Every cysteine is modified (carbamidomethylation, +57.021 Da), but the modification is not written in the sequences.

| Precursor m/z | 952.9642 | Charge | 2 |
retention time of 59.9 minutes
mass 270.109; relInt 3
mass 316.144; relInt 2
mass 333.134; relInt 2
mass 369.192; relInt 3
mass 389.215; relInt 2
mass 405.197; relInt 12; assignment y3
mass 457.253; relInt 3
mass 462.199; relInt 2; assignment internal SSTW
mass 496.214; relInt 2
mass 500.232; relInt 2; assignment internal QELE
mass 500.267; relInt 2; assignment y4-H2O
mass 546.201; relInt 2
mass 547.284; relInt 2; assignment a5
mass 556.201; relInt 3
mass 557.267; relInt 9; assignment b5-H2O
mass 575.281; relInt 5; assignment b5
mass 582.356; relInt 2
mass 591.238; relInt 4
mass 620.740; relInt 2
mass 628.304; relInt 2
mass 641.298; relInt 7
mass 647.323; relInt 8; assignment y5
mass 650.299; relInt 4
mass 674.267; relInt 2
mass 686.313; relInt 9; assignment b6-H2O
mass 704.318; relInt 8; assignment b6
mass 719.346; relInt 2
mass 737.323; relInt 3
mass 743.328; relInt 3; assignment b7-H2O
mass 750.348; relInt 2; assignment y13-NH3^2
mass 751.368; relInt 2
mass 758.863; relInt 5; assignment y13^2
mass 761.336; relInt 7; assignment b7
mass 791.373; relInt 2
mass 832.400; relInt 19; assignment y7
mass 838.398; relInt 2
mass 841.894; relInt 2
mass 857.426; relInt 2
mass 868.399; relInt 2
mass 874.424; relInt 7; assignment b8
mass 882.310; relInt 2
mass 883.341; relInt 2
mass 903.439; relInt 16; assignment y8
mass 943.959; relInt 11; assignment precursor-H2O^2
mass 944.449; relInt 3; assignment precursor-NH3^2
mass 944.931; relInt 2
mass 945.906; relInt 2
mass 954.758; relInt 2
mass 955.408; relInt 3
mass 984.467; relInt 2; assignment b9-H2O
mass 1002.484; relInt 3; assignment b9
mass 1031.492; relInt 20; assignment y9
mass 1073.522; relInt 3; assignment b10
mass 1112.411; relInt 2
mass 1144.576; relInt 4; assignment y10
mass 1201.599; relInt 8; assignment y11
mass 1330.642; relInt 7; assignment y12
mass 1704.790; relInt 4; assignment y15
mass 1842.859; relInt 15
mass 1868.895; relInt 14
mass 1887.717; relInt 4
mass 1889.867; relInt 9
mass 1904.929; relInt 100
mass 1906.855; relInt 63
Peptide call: LSSTWEGIQAGQELEEK 99%
PTMs: none
Elemental formula: C82H129N21O31
Monoisotopic mass: 1903.9163 Da
Mass error: -1.3 ppm
Explained intensity: 39%
Backbone bonds with an ion: 10 of 16
Precursor neutral mass: 1903.914 Da
Residues the ladder does not order: L1-S2, S3-T4, G11-Q12, E13-L14, E15-K17

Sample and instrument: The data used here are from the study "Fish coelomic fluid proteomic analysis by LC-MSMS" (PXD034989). Cleaved with trypsin. MS instrument: timsTOF Pro.